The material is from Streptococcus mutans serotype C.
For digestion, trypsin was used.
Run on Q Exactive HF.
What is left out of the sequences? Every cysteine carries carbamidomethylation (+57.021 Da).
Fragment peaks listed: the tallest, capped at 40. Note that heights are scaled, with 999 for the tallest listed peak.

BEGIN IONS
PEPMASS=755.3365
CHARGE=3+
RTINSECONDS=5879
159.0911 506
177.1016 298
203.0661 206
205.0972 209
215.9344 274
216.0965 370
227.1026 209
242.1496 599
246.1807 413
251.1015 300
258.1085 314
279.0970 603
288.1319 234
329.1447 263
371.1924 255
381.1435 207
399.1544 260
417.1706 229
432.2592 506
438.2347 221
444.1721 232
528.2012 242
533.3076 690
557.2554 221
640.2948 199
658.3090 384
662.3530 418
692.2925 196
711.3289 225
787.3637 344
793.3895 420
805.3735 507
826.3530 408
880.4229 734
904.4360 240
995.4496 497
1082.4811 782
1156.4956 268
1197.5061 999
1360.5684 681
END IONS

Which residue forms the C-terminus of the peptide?
Lysine, symbol K.

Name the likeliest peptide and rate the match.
{"IQEADTFVYDSDSMETWVK": "highly likely, 90%"}

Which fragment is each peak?
1197.5061	y10
1082.4811	y9
880.4229	y7
533.3076	y4
1360.5684	y11
279.0970	int. YD
242.1496	b2
805.3735	b7
159.0911	imm. W
432.2592	y3
995.4496	y8
793.3895	y6
662.3530	y5
246.1807	y2
658.3090	b6
787.3637	b7-H2O
258.1085	int. QE
251.1015	int. YD-CO
329.1447	int. QEA
371.1924	b3
904.4360	b8
288.1319	int. TW
444.1721	int. QEAD
557.2554	b5
203.0661	int. DS
640.2948	b6-H2O

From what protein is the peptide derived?
Zinc ABC transporter substrate-binding protein AdcA (IGS65_001820, A0AAX1K462), residues 82 to 100.

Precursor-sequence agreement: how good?
Using the theoretical m/z of 755.3403, one obtains an error of -5.0 ppm.

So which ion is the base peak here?
m/z 1197.5061 is identified as y10, representing the last 10 residues (DSDSMETWVK), charge 1+.

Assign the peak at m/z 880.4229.
For m/z 880.4229, the assignment is y7: the last 7 residues (SMETWVK), charge 1+.